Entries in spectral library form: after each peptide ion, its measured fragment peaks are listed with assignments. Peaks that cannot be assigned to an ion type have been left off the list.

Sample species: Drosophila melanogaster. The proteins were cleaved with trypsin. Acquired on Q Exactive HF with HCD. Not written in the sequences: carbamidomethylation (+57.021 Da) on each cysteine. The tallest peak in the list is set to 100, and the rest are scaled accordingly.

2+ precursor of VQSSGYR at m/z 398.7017
72.082 (100.0) "Imm-V",
84.045 (3.2) "Imm-Q-NH3",
101.071 (1.9) "Imm-Q",
136.076 (7.3) "Imm-Y",
158.092 (3.6) "y(1)-NH3",
175.119 (11.8) "y(1)",
211.108 (12.6) "b(2)-NH3",
228.134 (12.5) "b(2)",
340.162 (10.9) "y(6)-H2O²⁺",
378.176 (3.3) "y(3)-NH3",
395.205 (6.2) "y(3)",
482.235 (4.5) "y(4)",
569.268 (27.9) "y(5)"
Reliability: 98%

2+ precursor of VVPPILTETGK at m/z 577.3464
84.045 (24.5) "Imm-E-H2O",
84.082 (62.1) "Imm-K-NH3",
86.097 (88.1) "Imm-L/I",
102.055 (5.8) "Imm-E",
129.103 (79.9) "y(1)-H2O",
130.087 (32.6) "y(1)-NH3",
147.113 (62.6) "y(1)",
171.150 (23.5) "a(2)",
199.145 (5.7) "b(2)",
429.751 (31.2) "y(8)²⁺",
478.277 (100.0) "y(9)²⁺",
648.357 (19.2) "y(6)",
858.495 (36.4) "y(8)",
955.544 (18.2) "y(9)"
Reliability: 99%

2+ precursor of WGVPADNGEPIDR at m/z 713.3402
102.055 (17.9) "Imm-E",
159.091 (18.9) "Imm-W",
175.119 (40.4) "y(1)",
244.108 (100.0) "b(2)",
284.123 (7.3) "internal PAD",
500.283 (43.6) "y(4)",
542.256 (65.7) "y(10)²⁺",
584.231 (21.3) "internal PADNGE",
686.350 (8.7) "y(6)",
800.396 (30.9) "y(7)",
915.411 (32.3) "y(8)",
986.452 (25.9) "y(9)",
1083.505 (97.4) "y(10)"
Reliability: 99%

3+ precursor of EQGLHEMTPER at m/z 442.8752
101.071 (6.5) "Imm-Q",
102.055 (32.9) "a(1)",
110.072 (81.1) "Imm-H",
175.119 (71.7) "y(1)",
201.111 (24.9) "y(3)²⁺",
240.098 (19.7) "b(2)-H2O",
304.162 (12.8) "y(2)",
308.173 (6.8) "internal GLH",
384.189 (9.1) "y(3)-NH3",
401.214 (100.0) "y(3)",
450.206 (31.3) "y(7)²⁺",
502.262 (32.2) "y(4)",
535.256 (8.7) "y(9)²⁺",
633.301 (12.5) "y(5)",
676.307 (30.1) "b(6)-H2O",
762.345 (38.6) "y(6)"
Reliability: 99%